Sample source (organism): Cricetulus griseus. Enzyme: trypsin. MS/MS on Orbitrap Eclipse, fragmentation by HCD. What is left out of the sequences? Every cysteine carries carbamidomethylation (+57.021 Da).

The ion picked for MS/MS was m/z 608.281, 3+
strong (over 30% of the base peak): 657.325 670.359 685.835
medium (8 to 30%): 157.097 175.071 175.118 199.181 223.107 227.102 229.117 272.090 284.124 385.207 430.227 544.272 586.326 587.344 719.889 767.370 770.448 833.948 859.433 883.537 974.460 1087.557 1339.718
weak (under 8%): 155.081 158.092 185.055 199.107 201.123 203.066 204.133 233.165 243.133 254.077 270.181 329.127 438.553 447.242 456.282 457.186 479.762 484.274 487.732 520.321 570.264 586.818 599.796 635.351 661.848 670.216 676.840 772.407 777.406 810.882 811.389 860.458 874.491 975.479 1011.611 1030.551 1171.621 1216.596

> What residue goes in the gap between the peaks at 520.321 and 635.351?
Delta = 115.030; match: aspartate (D) (residue mass 115.027).

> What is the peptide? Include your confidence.
DSSYGPEIDSHDFVVR
Confidence in the match: 0.99

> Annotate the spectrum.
[(175.118, "y1"), (520.321, "y4"), (635.351, "y5"), (772.407, "y6"), (859.433, "y7"), (430.227, "y7 2+"), (974.460, "y8"), (487.732, "y8 2+"), (1087.557, "y9"), (544.272, "y9 2+"), (1216.596, "y10"), (657.325, "y11 2+"), (685.835, "y12 2+"), (767.370, "y13 2+"), (810.882, "y14 2+"), (203.066, "b2"), (158.092, "y1-NH3"), (599.796, "y10-H2O 2+"), (676.840, "y12-H2O 2+"), (185.055, "b2-H2O"), (272.090, "b3-H2O"), (175.071, "a2"), (284.124, "internal GPE"), (811.389, "y14 2+ M+1")]
Probably mixed in: GVLDVPACQIAIRPEGK (3+), giving b2 157.097, y2 204.133, b3 270.181, b4 385.207, b5 484.274, y5 586.326, y7 770.448, y8 883.537, y10 1171.621, y12 1339.718